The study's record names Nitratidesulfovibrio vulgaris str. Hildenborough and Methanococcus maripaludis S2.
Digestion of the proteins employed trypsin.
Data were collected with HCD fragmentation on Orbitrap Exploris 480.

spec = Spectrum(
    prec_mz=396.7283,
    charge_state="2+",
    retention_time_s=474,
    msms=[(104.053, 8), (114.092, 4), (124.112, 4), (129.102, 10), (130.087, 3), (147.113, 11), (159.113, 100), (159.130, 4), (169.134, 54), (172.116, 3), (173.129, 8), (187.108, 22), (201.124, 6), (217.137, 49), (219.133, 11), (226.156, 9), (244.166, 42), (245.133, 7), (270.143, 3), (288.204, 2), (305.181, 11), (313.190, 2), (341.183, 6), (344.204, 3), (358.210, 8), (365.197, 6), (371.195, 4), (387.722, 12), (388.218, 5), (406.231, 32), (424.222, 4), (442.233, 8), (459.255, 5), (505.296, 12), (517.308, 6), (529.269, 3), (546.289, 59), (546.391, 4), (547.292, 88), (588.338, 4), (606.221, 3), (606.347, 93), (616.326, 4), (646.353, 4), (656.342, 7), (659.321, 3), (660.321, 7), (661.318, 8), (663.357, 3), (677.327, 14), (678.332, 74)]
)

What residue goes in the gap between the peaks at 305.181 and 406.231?
The peaks are 101.050 apart, matching threonine (T) with residue mass 101.048.

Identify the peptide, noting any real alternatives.
1) SVTVTSAK - confident, 99%

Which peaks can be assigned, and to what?
159.113: a(2), 606.347: y(6), 406.231: y(4), 187.108: b(2), 387.722: parent-H2O²⁺, 505.296: y(5), 305.181: y(3), 147.113: y(1), 129.102: y(1)-H2O, 201.124: y(2)-NH3, 388.218: parent-NH3²⁺, 588.338: y(6)-H2O, 344.204: y(7)-H2O²⁺, 270.143: b(3)-H2O, 130.087: y(1)-NH3
Probable second peptide in the scan: IMSTNPK, 2+, precursor 395.71. Ions: 244.166: y(2), 245.133: b(2), 358.210: y(3), 459.255: y(4), 546.289: y(5), 677.327: y(6)